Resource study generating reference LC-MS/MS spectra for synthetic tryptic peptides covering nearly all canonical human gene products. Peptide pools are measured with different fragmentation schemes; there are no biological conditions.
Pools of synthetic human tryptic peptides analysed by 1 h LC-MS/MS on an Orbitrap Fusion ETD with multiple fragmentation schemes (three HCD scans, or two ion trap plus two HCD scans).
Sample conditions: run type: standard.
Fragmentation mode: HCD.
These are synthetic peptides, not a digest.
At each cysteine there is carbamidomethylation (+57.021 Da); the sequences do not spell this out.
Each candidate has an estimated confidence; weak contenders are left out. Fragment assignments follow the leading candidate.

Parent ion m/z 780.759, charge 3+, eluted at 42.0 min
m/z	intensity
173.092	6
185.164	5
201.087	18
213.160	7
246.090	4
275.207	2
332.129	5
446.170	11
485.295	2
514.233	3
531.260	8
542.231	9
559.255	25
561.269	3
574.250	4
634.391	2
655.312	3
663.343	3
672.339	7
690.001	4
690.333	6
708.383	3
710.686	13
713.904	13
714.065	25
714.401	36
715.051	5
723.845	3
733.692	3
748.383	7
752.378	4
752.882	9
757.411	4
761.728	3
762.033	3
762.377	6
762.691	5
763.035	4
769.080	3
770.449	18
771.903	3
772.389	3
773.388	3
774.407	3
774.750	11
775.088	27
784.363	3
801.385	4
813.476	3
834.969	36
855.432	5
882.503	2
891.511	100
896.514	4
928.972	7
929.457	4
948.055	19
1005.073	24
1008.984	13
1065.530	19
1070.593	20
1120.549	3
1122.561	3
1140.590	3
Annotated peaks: 891.511: y15²⁺, 714.401: y18³⁺ 13C, 834.969: y14²⁺, 775.088: precursor-NH3³⁺, 714.065: y18³⁺, 559.255: b5, 1005.073: y17²⁺, 1070.593: y18²⁺, 948.055: y16²⁺, 770.449: y13²⁺, 201.087: b2, 713.904: y12²⁺, 774.750: precursor-H2O³⁺, 446.170: b4, 542.231: b5-NH3, 531.260: a5, 672.339: b6, 173.092: a2, 332.129: b3, 246.090: MN internal, 801.385: b7, 655.312: b6-NH3, 813.476: y7, 773.388: a7, 784.363: b7-NH3, 485.295: y8²⁺, 882.503: y15-H2O²⁺, 275.207: y2
Sequence: AEMNILEINETLRPQLAEKK
Conf.: confident, 99%
Mods: none | Molecular formula: C101H174N28O33S | Calculated mass: 2339.2519 Da | Share of listed intensity explained: 71% | Precursor neutral mass: 2339.255 Da | Residues whose order the peaks leave open: A1-E2, N9-L12, P14-E18